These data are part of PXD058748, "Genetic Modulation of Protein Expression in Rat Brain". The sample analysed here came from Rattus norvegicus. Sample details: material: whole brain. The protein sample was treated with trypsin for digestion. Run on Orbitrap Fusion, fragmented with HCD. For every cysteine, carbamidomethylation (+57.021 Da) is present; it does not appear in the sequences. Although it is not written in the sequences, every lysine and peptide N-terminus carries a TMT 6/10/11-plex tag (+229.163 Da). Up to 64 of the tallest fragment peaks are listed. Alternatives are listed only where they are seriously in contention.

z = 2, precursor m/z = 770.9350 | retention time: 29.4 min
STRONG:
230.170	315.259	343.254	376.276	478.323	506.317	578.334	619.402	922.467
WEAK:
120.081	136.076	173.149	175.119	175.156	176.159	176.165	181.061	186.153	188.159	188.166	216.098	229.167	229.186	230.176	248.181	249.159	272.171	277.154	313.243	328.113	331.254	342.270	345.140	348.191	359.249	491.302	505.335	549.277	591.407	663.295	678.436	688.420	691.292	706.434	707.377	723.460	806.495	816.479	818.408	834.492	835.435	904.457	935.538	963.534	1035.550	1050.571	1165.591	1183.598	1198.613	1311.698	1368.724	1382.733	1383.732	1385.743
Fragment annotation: y1 376.276, y2 491.302, y3 578.334, y4 707.377, y5 835.435, y6 922.467, y7 1035.550, y8 1198.613, b1 343.254, b2 506.317, b3 619.402, b4 706.434, b5 834.492, b6 963.534, b7 1050.571, b8 1165.591, y1-NH3 359.249, y5-NH3 818.408, y6-H2O 904.457, b4-H2O 688.420, b5-H2O 816.479, a1 315.259, a2 478.323, a3 591.407, a4 678.436, a5 806.495, a6 935.538, int(SQ) 216.098, int(YI-CO) 249.159, int(YI) 277.154, int(SQE) 345.140, imm Y 136.076, cleaved tag 230.170
Suggested sequence: LYISQESDK, probability 99%
Mods: only the fixed ones; Taxon: Rattus norvegicus; Observed mass: 1539.855 Da; Residues whose order the peaks leave open: none